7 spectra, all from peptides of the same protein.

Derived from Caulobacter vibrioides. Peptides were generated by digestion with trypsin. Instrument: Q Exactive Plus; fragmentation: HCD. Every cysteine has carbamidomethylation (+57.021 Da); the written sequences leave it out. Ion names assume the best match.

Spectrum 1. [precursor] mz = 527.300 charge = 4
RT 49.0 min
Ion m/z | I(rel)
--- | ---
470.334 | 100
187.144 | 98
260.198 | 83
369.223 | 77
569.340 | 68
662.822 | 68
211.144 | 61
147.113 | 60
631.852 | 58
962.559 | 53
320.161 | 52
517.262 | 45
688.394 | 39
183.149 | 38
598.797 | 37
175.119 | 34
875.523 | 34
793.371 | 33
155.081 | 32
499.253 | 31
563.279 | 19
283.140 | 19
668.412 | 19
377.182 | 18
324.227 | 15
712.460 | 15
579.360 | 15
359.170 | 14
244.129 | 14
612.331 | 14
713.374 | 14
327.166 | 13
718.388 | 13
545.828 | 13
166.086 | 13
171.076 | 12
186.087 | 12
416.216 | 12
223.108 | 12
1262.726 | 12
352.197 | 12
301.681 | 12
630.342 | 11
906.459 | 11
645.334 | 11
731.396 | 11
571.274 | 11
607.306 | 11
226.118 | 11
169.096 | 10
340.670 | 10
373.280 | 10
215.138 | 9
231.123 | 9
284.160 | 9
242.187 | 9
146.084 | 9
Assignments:
mz,ion
147.113,y1
260.198,y2
373.280,y3
187.144,y3(2+)
470.334,y4
712.460,y6
875.523,y7
962.559,y8
545.828,y9(2+)
631.852,y11(2+)
688.394,y12(2+)
416.216,b4
517.262,b5
630.342,b6
731.396,b7
242.187,y2-H2O
327.166,b3-H2O
499.253,b5-H2O
612.331,b6-H2O
713.374,b7-H2O
183.149,int(LP-CO)
211.144,int(LP)
215.138,int(TL)
244.129,int(DK)
324.227,int(LPI)
Ranked matches:
  TDKATLTIGDKSYELPILK (confidence 99%)

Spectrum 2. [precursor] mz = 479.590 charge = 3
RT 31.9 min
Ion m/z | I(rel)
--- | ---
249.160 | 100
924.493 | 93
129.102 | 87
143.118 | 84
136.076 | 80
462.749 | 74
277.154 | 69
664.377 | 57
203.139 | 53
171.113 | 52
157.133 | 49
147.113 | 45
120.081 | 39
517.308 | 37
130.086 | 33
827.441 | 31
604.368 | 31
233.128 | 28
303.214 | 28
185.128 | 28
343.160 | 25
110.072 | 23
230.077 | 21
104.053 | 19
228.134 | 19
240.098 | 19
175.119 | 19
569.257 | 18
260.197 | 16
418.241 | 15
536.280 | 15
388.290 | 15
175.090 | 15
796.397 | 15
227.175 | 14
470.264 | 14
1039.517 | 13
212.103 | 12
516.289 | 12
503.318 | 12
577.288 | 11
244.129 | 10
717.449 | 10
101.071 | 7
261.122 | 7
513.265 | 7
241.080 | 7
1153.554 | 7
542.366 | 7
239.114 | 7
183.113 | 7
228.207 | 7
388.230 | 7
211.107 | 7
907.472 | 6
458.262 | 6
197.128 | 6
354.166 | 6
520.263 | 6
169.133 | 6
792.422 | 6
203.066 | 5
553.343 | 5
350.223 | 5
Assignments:
mz,ion
147.113,y1
303.214,y2
418.241,y3
517.308,y4
664.377,y5
827.441,y6
924.493,y7
462.749,y7(2+)
1039.517,y8
520.263,y8(2+)
1153.554,y9
577.288,y9(2+)
171.113,b2
513.265,b5
129.102,y1-H2O
130.086,y1-NH3
907.472,y7-NH3
143.118,a2
157.133,int(AL-CO)
185.128,int(AL)
228.134,int(LN)
230.077,int(ND)
233.128,int(PY-CO)
261.122,int(PY)
343.160,int(LND)
120.081,F immonium
136.076,Y immonium
Ranked matches:
  VALNDPYFVDRK (confidence 99%)

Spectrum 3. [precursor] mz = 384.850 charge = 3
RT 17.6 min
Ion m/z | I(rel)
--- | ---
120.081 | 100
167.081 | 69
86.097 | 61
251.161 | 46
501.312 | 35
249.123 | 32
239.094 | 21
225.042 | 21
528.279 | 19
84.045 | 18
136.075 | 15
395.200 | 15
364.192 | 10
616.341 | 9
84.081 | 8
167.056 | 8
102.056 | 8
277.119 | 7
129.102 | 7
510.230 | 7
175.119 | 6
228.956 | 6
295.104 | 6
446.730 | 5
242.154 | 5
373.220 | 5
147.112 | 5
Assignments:
mz,ion
147.112,y1
501.312,y4
251.161,y4(2+)
616.341,y5
446.730,y7(2+)
129.102,y1-H2O
242.154,y4-H2O(2+)
364.192,y6-H2O(2+)
102.056,a1
249.123,int(FE-CO)
277.119,int(FE)
84.045,E-H2O immonium
84.081,K-NH3 immonium
120.081,F immonium
Ranked matches:
  EMFEDPTRK (confidence 99%)

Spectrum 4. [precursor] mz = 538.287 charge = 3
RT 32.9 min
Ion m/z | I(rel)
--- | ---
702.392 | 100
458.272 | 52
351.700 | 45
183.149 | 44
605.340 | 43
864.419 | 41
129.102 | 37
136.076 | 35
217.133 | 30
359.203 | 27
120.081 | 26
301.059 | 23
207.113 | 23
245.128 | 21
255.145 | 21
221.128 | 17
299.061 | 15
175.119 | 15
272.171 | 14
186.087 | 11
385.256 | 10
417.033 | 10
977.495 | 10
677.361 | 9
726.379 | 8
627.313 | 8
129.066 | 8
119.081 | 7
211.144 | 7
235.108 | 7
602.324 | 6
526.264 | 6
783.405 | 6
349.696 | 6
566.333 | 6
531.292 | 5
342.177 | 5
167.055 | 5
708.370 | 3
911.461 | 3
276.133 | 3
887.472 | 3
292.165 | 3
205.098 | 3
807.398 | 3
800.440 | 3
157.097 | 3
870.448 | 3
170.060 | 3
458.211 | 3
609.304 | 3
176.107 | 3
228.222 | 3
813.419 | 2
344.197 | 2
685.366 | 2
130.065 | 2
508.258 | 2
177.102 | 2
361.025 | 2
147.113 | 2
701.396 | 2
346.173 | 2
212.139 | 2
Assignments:
mz,ion
175.119,y1
272.171,y2
359.203,y3
458.272,y4
605.340,y5
702.392,y6
351.700,y6(2+)
887.472,y8
235.108,b2
526.264,b4
627.313,b5
726.379,b6
783.405,b7
911.461,b8
255.145,y2-NH3
342.177,y3-NH3
221.128,y4-NH3(2+)
685.366,y6-NH3
813.419,y7-NH3
870.448,y8-NH3
346.173,b3-NH3
508.258,b4-H2O
609.304,b5-H2O
708.370,b6-H2O
207.113,a2
129.102,int(VG-CO)
157.097,int(VG)
186.087,int(GQ)
217.133,int(PF-CO)
245.128,int(PF)
292.165,int(YK)
344.197,int(PFV)
120.081,F immonium
136.076,Y immonium
Ranked matches:
  AYKYTVGQPFVSPR (confidence 99%)
Probable second peptide in the scan: GFAVVAQEVR, charge 2, m/z 538.30; its peaks: b2 205.098, b3 276.133, y4 531.292, y5 602.324, y6 701.396

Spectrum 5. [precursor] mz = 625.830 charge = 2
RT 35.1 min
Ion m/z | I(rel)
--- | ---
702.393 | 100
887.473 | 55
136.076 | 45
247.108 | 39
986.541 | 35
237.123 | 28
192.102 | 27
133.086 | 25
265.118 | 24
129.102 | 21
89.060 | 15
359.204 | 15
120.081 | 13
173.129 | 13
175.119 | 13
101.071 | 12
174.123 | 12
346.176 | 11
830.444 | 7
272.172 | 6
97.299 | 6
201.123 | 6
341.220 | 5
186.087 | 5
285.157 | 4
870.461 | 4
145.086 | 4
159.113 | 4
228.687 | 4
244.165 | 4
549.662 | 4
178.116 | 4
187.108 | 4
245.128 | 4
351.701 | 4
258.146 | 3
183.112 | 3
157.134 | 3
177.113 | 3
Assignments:
mz,ion
175.119,y1
272.172,y2
359.204,y3
702.393,y6
351.701,y6(2+)
830.444,y7
887.473,y8
986.541,y9
265.118,b2
247.108,b2-H2O
346.176,b3-H2O
237.123,a2
159.113,int(VS-CO)
173.129,int(TV-CO)
183.112,int(TV-H2O)
186.087,int(GQ)
187.108,int(VS)
201.123,int(TV)
245.128,int(PF)
258.146,int(TVG)
285.157,int(VGQ)
101.071,Q immonium
120.081,F immonium
136.076,Y immonium
Ranked matches:
  YTVGQPFVSPR (confidence 99%)

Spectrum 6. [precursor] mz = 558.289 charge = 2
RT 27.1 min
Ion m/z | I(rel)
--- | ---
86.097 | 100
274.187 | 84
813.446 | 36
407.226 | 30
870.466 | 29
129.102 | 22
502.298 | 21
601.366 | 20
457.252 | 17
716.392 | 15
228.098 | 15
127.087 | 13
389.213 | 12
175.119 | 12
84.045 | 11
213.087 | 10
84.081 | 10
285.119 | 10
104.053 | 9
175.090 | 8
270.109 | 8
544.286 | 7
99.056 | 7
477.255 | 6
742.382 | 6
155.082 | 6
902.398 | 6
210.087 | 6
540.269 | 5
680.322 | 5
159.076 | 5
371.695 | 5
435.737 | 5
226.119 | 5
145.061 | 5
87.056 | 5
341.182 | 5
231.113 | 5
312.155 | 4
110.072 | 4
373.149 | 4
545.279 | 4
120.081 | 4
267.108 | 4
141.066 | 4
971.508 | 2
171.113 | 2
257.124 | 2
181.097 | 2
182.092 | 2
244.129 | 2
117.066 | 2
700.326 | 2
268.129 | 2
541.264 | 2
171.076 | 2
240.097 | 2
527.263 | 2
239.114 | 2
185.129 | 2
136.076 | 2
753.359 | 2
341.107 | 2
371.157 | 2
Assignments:
mz,ion
175.119,y1
274.187,y2
389.213,y3
502.298,y4
601.366,y5
716.392,y6
813.446,y7
407.226,y7(2+)
870.466,y8
435.737,y8(2+)
971.508,y9
145.061,b2
477.255,y9-H2O(2+)
228.098,b3-H2O
285.119,b4-H2O
117.066,a2
127.087,int(GP-CO)
141.066,int(TG-H2O)
155.082,int(GP)
159.076,int(TG)
213.087,int(PD)
270.109,int(GPD)
312.155,int(PDV)
371.157,int(TGPD)
540.269,int(PDVID)
86.097,L/I immonium
Ranked matches:
  GSTGPDVIDVR (confidence 99%)

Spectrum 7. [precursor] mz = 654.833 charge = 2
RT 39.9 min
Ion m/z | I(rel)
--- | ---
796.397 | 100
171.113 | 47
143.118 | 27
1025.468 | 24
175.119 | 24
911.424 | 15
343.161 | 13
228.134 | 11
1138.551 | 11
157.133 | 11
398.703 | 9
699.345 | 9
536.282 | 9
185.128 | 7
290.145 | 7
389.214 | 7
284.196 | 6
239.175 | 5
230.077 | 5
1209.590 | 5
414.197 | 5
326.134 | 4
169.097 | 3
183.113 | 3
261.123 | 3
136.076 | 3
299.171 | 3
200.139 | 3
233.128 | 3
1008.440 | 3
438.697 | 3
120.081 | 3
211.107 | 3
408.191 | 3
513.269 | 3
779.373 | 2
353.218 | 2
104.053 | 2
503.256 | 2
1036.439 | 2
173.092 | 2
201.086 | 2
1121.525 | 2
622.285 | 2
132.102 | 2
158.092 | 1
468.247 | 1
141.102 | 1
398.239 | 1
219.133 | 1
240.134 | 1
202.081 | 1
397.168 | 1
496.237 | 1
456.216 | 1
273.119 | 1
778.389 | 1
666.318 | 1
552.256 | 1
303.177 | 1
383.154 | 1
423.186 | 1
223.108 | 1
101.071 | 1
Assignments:
mz,ion
175.119,y1
290.145,y2
389.214,y3
536.282,y4
699.345,y5
796.397,y6
398.703,y6(2+)
911.424,y7
456.216,y7(2+)
1025.468,y8
1138.551,y9
1209.590,y10
171.113,b2
284.196,b3
398.239,b4
513.269,b5
158.092,y1-NH3
273.119,y2-NH3
778.389,y6-H2O
779.373,y6-NH3
1008.440,y8-NH3
1121.525,y9-NH3
496.237,b5-NH3
143.118,a2
157.133,int(AL-CO)
185.128,int(AL)
200.139,int(LN-CO)
202.081,int(ND-CO)
228.134,int(LN)
230.077,int(ND)
233.128,int(PY-CO)
261.123,int(PY)
299.171,int(ALN)
343.161,int(LND)
408.191,int(PYF)
414.197,int(ALND)
622.285,int(PYFVD)
120.081,F immonium
136.076,Y immonium
Ranked matches:
  VALNDPYFVDR (confidence 99%)

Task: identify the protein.
Citrate synthase (CCNA_01983, A0A0H3C985).

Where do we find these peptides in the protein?
TDKATLTIGDKSYELPILK (2-20), GSTGPDVIDVR (21-31), AYKYTVGQPFVSPR (175-188), YTVGQPFVSPR (178-188), VALNDPYFVDR (344-354), VALNDPYFVDRK (344-355), EMFEDPTRK (396-404).

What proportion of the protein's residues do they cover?
Residues covered: 65; residues in the protein: 426; coverage: 15%.